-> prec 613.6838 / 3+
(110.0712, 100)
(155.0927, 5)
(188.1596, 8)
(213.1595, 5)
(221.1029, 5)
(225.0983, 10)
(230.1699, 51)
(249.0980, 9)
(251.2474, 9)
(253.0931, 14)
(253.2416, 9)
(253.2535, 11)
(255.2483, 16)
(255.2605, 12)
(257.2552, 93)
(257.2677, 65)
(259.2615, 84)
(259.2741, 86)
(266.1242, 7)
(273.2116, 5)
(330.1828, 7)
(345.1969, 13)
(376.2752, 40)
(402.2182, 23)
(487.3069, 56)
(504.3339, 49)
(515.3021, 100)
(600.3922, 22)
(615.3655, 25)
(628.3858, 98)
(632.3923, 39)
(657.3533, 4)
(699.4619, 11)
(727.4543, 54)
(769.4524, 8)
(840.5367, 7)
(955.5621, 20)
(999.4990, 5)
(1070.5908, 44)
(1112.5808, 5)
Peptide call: (+229.16)-DGVIILDDHQQK(+229.16) 0.95; (+229.16)-DGIVILDDHQQK(+229.16) 0.05
The peaks leave doubt about the order of one residue pair.
Modified residues: a TMT 6/10/11-plex tag on the N-terminus and a TMT 6/10/11-plex tag on K12; Mass error: -0.4 ppm; Bond coverage: 9 of 11; Observed mass: 1838.030 Da; Residues whose order the peaks leave open: V3-I5
Ions assigned (best match): imm H (110.0712); tag ion (230.1699); b1 (345.1969); y1 (376.2752); b2 (402.2182); y2-NH3 (487.3069); y2 (504.3339); y3-NH3 (615.3655); y3 (632.3923); a5 (699.4619); b5 (727.4543); y4 (769.4524); b6 (840.5367); b7 (955.5621); y6 (999.4990); b8 (1070.5908); y7 (1112.5808)

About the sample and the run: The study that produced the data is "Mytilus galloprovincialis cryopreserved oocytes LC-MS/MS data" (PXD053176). Species sampled: Mytilus galloprovincialis. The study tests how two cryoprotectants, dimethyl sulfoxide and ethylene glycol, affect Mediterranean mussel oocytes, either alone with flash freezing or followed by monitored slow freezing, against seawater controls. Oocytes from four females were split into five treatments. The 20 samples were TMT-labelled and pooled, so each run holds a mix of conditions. Sample conditions: material: oocytes; multiplexed conditions: seawater control, DMSO 1.5 M, ethylene glycol 1.5 M, each cryoprotectant with flash freezing or monitored slow freezing; fraction: 3. Protease used: trypsin. The mass spectrometer used for acquisition was LTQ Orbitrap Elite.